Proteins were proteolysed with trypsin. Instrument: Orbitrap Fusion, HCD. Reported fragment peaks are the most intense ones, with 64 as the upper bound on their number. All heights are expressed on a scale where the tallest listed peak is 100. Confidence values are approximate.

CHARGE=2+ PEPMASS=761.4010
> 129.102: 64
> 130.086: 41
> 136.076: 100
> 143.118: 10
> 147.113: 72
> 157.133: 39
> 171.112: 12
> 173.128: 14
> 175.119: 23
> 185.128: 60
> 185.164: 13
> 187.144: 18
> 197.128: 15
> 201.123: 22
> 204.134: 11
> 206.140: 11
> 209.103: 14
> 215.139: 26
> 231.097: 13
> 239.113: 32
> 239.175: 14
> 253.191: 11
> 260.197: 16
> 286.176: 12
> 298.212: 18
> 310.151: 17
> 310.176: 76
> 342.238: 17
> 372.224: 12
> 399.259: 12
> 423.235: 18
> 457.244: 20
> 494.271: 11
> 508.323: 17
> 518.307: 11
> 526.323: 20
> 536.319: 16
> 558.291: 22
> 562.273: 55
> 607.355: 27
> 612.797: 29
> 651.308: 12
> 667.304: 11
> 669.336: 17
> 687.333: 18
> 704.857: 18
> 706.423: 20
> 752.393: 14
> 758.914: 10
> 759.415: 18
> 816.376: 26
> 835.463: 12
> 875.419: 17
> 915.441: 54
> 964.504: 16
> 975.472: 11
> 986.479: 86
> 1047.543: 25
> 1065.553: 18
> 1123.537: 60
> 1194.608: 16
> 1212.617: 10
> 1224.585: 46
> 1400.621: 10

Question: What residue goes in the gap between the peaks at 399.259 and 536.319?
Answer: A difference of 137.060 is observed; it matches histidine (H), residue mass 137.059.

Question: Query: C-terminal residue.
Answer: Residue: lysine (K).

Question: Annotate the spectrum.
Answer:
- y1-H2O, 129.102
- y1-NH3, 130.086
- imm. Y, 136.076
- internal-AV-CO, 143.118
- y1, 147.113
- a2, 157.133
- internal-AV, 171.112
- b2, 185.128
- internal-IT-CO, 187.144
- internal-IT-H2O, 197.128
- internal-HA, 209.103
- internal-IT, 215.139
- internal-ET, 231.097
- internal-TH, 239.113
- internal-AIT, 286.176
- b3, 298.212
- internal-THA, 310.151
- y2, 310.176
- b4, 399.259
- internal-AITH, 423.235
- y3, 457.244
- a5, 508.323
- b5-H2O, 518.307
- b5, 536.319
- y4, 558.291
- y9^2, 562.273
- b6, 607.355
- y10^2, 612.797
- y11^2, 669.336
- y5, 687.333
- y12^2, 704.857
- b7, 706.423
- p-H2O^2, 752.393
- y6, 816.376
- b8, 835.463
- y7, 915.441
- b9, 964.504
- y8, 986.479
- b10-H2O, 1047.543
- b10, 1065.553
- y9, 1123.537
- b11-H2O, 1194.608
- b11, 1212.617
- y10, 1224.585

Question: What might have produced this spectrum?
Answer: {"IAITHAVEETFYK": "99%"}

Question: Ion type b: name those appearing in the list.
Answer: b2, b3, b4, b5, b6, b7, b8, b9, b10 and b11.